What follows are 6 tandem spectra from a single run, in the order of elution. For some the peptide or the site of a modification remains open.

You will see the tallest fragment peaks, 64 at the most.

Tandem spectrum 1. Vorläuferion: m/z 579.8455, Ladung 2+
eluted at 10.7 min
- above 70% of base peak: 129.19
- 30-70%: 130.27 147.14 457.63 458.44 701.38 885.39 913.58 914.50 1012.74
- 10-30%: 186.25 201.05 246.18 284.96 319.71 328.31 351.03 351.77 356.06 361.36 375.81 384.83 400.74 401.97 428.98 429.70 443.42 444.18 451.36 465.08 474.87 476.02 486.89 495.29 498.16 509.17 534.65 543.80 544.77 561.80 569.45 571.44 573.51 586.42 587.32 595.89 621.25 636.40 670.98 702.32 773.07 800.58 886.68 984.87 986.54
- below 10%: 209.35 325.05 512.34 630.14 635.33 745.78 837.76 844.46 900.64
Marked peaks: 147.14 [y1+] | 246.18 [y2+] | 573.51 [y5+] | 586.42 [b5+] | 701.38 [b6+] | 800.58 [b7+] | 913.58 [b8+] | 1012.74 [b9+] | 129.19 [y1-H2O+] | 569.45 [b5-NH3+] | 328.31 [a3+] | 457.63 [b8++ or b4+] | 914.50 [b8+ isotope]
Interpretation: KRATEDVLVK - 0.99
Formula: C50H91N15O16; Error: -0.3 ppm; Explained intensity: 38%; Bonds covered: 5 of 9

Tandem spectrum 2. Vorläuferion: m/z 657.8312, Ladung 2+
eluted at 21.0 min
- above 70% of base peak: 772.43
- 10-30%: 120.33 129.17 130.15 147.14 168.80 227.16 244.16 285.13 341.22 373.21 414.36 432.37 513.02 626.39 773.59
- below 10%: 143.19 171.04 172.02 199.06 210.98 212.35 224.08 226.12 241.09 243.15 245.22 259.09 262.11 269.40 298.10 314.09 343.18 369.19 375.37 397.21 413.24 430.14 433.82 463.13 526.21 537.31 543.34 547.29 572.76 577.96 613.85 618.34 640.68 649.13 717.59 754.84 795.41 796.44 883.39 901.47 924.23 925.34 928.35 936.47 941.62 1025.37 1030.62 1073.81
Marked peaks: 262.11 [y2+] | 375.37 [y3+] | 432.37 [y4+] | 547.29 [y5+] | 618.34 [y6+] | 626.39 [b5+] | 883.39 [b8+] | 244.16 [y2-H2O+] | 414.36 [y4-H2O+]
Interpretation: ERPWGAADGLSR - 0.90
Formula: C56H87N19O18; Error: +0.2 ppm; Explained intensity: 14%; Bonds covered: 6 of 11

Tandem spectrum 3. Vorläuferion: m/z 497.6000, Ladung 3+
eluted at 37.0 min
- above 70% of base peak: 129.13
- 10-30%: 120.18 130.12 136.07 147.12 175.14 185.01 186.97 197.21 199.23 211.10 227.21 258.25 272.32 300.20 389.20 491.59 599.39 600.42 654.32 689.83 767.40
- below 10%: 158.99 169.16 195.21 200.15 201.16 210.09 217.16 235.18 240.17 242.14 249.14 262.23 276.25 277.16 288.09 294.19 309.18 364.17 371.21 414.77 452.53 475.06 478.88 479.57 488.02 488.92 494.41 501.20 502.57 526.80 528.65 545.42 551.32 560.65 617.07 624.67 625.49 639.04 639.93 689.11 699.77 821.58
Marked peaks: 147.12 [y1+] | 294.19 [y2+] | 258.25 [b2+] | 545.42 [b5+] | 414.77 [b8++] | 478.88 [b9++] | 599.39 [b12++] | 129.13 [y1-H2O+] | 276.25 [y2-H2O+] | 240.17 [b2-H2O+] | 120.18 [imm F]
Interpretation: EKDATPGEKALGFK - 0.80; KEDATPGEKALGFK - 0.10

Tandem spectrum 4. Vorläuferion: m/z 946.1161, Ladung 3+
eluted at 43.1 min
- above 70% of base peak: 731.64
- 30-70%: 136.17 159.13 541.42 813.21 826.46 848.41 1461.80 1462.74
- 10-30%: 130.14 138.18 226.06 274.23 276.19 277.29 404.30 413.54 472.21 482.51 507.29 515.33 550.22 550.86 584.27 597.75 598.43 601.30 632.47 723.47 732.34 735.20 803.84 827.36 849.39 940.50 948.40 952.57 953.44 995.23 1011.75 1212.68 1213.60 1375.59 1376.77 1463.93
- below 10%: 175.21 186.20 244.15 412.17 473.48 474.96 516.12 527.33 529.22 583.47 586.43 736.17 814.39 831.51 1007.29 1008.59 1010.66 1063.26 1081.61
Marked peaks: 175.21 [y1+] | 276.19 [y2+] | 404.30 [y3+] | 632.47 [y5+] | 848.41 [y7+] | 1461.80 [y13+] | 731.64 [y13++] | 813.21 [y14++] | 472.21 [b4+] | 601.30 [b5+] | 826.46 [b7+] | 550.22 [b9++] | 1212.68 [b10+] | 1375.59 [b11+] | 995.23 [b17++] | 584.27 [b5-NH3+] | 1081.61 [b9-H2O+] | 940.50 [precursor-H2O+++] | 136.17 [imm Y] | 159.13 [imm W] | 827.36 [b7+ isotope] | 849.39 [y7+ isotope] | 1213.60 [b10+ isotope] | 1376.77 [b11+ isotope] | 1462.74 [y13+ isotope]
Interpretation: ERADEPQWSLYPSDSQVSEEVKTR - 0.90
Formula: C121H186N34O45; Error: -1.6 ppm; Explained intensity: 55%; Bonds covered: 11 of 23

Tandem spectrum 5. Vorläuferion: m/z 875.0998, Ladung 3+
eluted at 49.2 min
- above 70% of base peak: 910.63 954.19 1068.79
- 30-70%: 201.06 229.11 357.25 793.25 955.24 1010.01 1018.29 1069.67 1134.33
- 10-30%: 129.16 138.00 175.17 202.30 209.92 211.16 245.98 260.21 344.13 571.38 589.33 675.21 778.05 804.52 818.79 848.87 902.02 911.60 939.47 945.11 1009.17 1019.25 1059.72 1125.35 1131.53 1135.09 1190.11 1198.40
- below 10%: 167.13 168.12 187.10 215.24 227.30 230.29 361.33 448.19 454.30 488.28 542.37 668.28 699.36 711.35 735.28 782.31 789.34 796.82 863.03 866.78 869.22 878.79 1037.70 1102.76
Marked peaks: 175.17 [y1+] | 668.28 [y12++] | 711.35 [y13++] | 818.79 [y15++] | 910.63 [y17++] | 954.19 [y18++] | 1018.29 [y19++] | 1068.79 [y20++] | 1134.33 [y21++] | 1198.40 [y22++] | 229.11 [b2+] | 357.25 [b3+] | 488.28 [b4+] | 589.33 [b5+] | 804.52 [b7+] | 571.38 [b5-H2O+] | 699.36 [b6-H2O+] | 201.06 [a2+] | 1059.72 [y20-H2O++ or y9-H2O+] | 869.22 [precursor-H2O+++]
Interpretation: DIQMTQSPSTLSASVGDRVTITC(cam)R - 0.90
Formula: C106H183N33O40S2; Error: +1.3 ppm; Explained intensity: 50%; Bonds covered: 10 of 23

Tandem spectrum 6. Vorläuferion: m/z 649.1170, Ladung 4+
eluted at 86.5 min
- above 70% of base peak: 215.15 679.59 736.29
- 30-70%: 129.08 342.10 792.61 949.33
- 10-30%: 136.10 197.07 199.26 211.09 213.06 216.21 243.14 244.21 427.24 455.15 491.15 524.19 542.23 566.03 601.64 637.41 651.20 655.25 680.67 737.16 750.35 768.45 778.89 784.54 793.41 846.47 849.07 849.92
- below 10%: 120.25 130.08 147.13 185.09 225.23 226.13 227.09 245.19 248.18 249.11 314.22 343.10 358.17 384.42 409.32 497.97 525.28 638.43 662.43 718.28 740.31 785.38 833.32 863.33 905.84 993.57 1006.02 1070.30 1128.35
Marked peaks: 147.13 [y1+] | 248.18 [y2+] | 718.28 [y6+] | 846.47 [y7+] | 993.57 [y8+] | 601.64 [y10++] | 651.20 [y11++] | 679.59 [y12++] | 736.29 [y13++] | 491.15 [y13+++] | 792.61 [y14++] | 849.07 [y15++] | 905.84 [y16++] | 949.33 [y17++] | 1006.02 [y18++] | 1070.30 [y19++] | 243.14 [b2+] | 455.15 [b4+] | 129.08 [y1-H2O+] | 225.23 [b2-H2O+] | 215.15 [a2+] | 427.24 [a4+] | 784.54 [b7+ or y21+++] | 120.25 [imm F]
Interpretation: EIPDEISILLLGVAHFKGQWVTK - 0.99
Formula: C122H193N29O33; Error: +2.8 ppm; Explained intensity: 55%; Bonds covered: 16 of 22

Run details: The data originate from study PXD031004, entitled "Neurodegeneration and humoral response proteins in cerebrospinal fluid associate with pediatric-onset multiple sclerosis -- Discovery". Taxonomy: Homo sapiens. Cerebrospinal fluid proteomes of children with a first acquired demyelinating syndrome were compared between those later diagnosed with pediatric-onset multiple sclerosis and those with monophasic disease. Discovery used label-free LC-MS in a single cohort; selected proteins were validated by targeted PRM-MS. Sample details: material: cerebrospinal fluid; time: first demyelinating attack. Cleaved with trypsin. The instrument in this experiment was Orbitrap Fusion. Fragments were measured at unit resolution, so match them within 0.5 m/z.